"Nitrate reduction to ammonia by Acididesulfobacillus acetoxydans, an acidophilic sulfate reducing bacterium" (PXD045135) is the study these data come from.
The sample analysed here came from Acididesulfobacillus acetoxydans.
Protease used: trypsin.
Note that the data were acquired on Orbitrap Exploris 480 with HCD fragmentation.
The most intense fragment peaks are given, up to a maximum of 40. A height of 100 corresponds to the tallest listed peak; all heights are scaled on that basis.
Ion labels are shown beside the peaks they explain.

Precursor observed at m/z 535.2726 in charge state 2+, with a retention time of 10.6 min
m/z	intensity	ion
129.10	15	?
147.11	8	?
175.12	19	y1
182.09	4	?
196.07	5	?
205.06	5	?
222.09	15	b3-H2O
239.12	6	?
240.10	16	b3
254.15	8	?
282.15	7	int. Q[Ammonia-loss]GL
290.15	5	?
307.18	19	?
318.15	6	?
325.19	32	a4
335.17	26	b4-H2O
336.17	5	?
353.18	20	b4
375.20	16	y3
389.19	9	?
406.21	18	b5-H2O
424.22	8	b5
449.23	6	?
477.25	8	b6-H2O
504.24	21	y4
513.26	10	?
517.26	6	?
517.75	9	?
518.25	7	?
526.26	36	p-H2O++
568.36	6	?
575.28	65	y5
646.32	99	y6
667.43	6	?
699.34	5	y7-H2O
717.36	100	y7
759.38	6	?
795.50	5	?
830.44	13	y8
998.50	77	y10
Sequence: AQ[Ammonia-loss]GLAAAEAER
Conf.: 65%
Next best: AGQ[Ammonia-loss]LAAAEAER 5%
Precursor neutral mass: 1068.531 Da